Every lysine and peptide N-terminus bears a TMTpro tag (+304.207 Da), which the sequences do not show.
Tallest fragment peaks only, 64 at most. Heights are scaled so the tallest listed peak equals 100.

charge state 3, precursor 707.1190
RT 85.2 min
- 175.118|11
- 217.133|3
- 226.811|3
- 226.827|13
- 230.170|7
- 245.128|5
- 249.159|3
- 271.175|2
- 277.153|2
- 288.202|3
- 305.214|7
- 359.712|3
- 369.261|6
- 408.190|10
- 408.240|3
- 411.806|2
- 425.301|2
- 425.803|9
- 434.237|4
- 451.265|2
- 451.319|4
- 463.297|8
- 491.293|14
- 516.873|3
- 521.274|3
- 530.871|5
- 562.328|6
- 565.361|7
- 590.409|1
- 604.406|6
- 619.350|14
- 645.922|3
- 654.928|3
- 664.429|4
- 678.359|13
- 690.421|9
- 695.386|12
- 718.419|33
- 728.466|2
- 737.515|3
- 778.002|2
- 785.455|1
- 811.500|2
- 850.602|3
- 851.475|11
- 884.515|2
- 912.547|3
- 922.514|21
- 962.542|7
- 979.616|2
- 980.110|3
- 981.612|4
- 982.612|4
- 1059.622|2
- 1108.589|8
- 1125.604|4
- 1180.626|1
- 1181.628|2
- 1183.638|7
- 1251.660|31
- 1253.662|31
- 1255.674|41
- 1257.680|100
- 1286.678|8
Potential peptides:
1. KIPIFTFVNK	probable
Mods: only the fixed ones
Formula: C84[13C]21H170N16[15N]6O22
Precursor mass error: -1.6 ppm
Matched intensity: 12%
Bonds covered: 8 of 9
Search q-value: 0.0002
Organism: Bdellovibrio bacteriovorus
Neutral mass: 2118.335 Da
Stretches of unproven order: P3-I4
What each peak is:
mz,ion
305.214,whole tag
369.261,b1++
425.803,b2++
451.319,y1
530.871,b4++
565.361,y2
604.406,b5++
645.922,b6-H2O++
654.928,b6++
664.429,y3
728.466,b7++
737.515,b1
778.002,b8++
811.500,y4
850.602,b2
912.547,y5
1059.622,y6
Another precursor seems to contribute: WAGVPFYLR (2+), giving y1 175.118, y2 288.202, y3 451.265, b2 562.328, b3 619.350, y5 695.386, b4 718.419, y7 851.475, y8 922.514, b6 962.542, b7 1125.604

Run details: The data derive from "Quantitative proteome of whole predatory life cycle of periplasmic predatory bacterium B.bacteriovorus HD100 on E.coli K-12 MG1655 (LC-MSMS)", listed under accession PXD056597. The biological source of the sample is Bdellovibrio bacteriovorus HD100. Proteins were subjected to digestion with trypsin. For these measurements the instrument was Orbitrap Fusion Lumos.